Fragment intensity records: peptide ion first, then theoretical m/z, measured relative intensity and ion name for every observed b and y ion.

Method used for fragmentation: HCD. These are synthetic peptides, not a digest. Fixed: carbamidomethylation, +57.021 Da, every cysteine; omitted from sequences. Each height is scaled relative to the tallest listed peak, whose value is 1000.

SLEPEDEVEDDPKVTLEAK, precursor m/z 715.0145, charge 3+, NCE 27
[147.1128,20] y1+ | [201.1234,520] b2+ | [218.1499,80] y2+ | [330.1660,150] b3+ | [347.1925,10] y3+ | [443.2738,190] y8++
[500.7873,10] y9++ | [558.3008,30] y10++ | [561.3243,40] y5+ | [622.8221,90] y11++ | [660.3926,20] y6+ | [672.3563,80] y12++
[736.8776,60] y13++ | [794.3911,110] y14++ | [858.9124,70] y15++ | [885.5404,140] y8+ | [898.9255,20] b16++ | [907.4387,1000] y16++
[963.4468,100] b17++ | [971.9600,140] y17++ | [1000.5673,20] y9+ | [1115.5942,20] y10+ | [1244.6368,30] y11+ | [1343.7053,10] y12+

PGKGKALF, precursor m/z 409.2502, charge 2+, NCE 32
[155.0815,170] b2+ | [166.0863,1000] y1+ | [270.1686,110] b6++ | [279.1703,130] y2+ | [283.1765,140] b3+ | [326.7107,400] b7++
[340.1979,40] b4+ | [360.7238,70] y7++ | [468.2929,160] b5+ | [478.3024,30] y4+ | [535.3239,200] y5+ | [539.3300,230] b6+
[652.4141,150] b7+ | [663.4188,160] y6+ | [720.4403,470] y7+

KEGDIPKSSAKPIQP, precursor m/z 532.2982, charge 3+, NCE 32
[116.0706,1000] y1+ | [244.1292,40] y2+ | [258.1448,70] b2+ | [315.1663,20] b3+ | [384.7162,20] b7++ | [428.2322,40] b8++
[430.1932,190] b4+ | [454.2660,80] y4+ | [471.7482,20] b9++ | [478.2822,20] y9++ | [507.2667,200] b10++ | [526.8086,60] y10++
[543.2773,570] b5+ | [571.3142,140] b11++ | [582.3610,20] y5+ | [583.3506,40] y11++ | [619.8406,40] b12++ | [640.3301,80] b6+
[669.3748,50] y13++ | [676.3826,170] b13++ | [733.8961,80] y14++ | [740.4301,350] y7+ | [768.4250,50] b7+ | [827.4622,120] y8+
[955.5571,20] y9+ | [1013.5262,40] b10+ | [1052.6099,20] y10+ | [1141.6212,40] b11+

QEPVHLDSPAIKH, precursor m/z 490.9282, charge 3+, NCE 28
[156.0768,1000] y1+ | [258.1085,140] b2+ | [283.1765,320] y5++ | [284.1717,130] y2+ | [296.1479,30] b5++ | [326.6925,210] y6++
[352.6899,10] b6++ | [384.2060,20] y7++ | [397.2558,70] y3+ | [440.7480,70] y8++ | [468.2929,110] y4+ | [509.2774,270] y9++
[537.7643,10] b10++ | [558.8116,50] y10++ | [565.3456,170] y5+ | [591.2885,20] b5+ | [607.3380,530] y11++ | [652.3777,90] y6+
[671.8593,20] y12++ | [767.4046,100] y7+ | [880.4887,50] y8+ | [1074.5215,20] b10+ | [1187.6055,20] b11+

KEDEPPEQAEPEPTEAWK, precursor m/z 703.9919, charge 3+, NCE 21
[147.1128,20] y1+ | [333.1921,20] y2+ | [348.6636,10] b6++ | [366.1898,40] y6++ | [373.1718,10] b3+ | [404.2292,20] y3+
[413.1849,40] b7++ | [477.2142,160] b8++ | [479.2375,890] y8++ | [502.2144,250] b4+ | [512.7327,440] b9++ | [543.7587,30] y9++
[577.2540,690] b10++ | [579.2773,10] y10++ | [599.2672,40] b5+ | [625.7804,20] b11++ | [643.3066,30] y11++ | [690.3017,40] b12++
[731.3723,170] y6+ | [756.3542,10] y13++ | [804.8807,100] y14++ | [825.3625,110] b7+ | [860.4149,30] y7+ | [889.3918,20] b16++
[953.4211,100] b8+ | [957.4677,1000] y8+ | [982.4315,10] b17++ | [1024.4581,100] b9+ | [1086.5103,60] y9+ | [1153.5007,300] b10+
[1157.5474,50] y10+